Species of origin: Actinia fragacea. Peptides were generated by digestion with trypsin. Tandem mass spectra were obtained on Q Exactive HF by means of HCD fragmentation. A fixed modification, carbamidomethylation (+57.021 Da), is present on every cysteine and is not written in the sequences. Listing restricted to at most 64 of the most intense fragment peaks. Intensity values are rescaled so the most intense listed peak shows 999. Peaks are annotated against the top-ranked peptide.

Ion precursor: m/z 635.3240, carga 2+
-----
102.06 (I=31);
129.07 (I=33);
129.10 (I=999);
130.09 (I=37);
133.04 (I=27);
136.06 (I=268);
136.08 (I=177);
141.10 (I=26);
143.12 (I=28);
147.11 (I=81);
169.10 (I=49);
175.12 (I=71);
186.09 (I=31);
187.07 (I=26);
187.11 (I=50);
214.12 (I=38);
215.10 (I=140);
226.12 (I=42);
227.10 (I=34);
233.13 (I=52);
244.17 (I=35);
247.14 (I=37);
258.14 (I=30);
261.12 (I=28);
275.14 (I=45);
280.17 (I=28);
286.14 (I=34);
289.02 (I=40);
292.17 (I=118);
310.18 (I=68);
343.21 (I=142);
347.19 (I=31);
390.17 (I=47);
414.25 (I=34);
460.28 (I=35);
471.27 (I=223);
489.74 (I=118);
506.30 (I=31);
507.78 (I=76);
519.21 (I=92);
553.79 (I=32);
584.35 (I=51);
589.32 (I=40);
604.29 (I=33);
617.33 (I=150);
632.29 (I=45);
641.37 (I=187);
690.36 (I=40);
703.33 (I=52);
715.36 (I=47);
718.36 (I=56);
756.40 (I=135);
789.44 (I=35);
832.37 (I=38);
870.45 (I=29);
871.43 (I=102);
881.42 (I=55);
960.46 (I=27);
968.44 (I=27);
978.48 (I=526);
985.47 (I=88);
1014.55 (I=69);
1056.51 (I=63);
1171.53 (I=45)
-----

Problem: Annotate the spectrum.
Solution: y1-H2O+ (129.10), y8+ (978.48), immonium Y (136.08), b2+ (292.17), y8++ (489.74), int. PYEE (519.21), y1+ (147.11), y6+ (718.36), y7+ (881.42), int. PYEELA (703.33), int. PYE (390.17), b2-NH3+ (275.14), int. PYEEL (632.29), y5+ (589.32), y1-NH3+ (130.09), y4+ (460.28), y9++ (553.79), y3+ (347.19), immonium E (102.06), y2-H2O+ (258.14), y8-H2O+ (960.46)

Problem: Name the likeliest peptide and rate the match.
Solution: YKPYEELAEK (prob. 0.99)